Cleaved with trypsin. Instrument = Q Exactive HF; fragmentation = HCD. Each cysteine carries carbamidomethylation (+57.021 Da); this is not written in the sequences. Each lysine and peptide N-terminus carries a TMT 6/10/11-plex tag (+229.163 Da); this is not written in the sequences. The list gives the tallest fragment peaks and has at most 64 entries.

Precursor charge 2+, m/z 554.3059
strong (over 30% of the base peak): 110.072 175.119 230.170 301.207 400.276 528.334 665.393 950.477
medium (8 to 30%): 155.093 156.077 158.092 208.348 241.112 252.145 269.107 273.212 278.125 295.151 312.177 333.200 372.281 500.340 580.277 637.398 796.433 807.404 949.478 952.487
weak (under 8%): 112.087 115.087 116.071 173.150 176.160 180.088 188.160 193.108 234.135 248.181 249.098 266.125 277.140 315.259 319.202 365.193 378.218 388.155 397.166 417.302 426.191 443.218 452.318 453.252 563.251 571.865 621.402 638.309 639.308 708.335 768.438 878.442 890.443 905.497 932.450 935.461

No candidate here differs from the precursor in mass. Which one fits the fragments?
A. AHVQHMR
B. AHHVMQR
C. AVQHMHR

Option: C; peptide: AVQHMHR.

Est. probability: 99%
What each peak is:
- immonium H, 110.072
- immonium R-NH3, 112.087
- y1-NH3, 158.092
- y1, 175.119
- whole tag, 230.170
- HM-CO internal, 241.112
- QH internal, 266.125
- HM internal, 269.107
- a1, 273.212
- y2-NH3, 295.151
- b1, 301.207
- y2, 312.177
- b4++, 333.200
- VQH internal, 365.193
- a2, 372.281
- QHM internal, 397.166
- b2, 400.276
- y3-NH3, 426.191
- y3, 443.218
- a3, 500.340
- b3, 528.334
- y4-NH3, 563.251
- y4, 580.277
- a4, 637.398
- b4, 665.393
- y5, 708.335
- a5, 768.438
- b5, 796.433
- y6, 807.404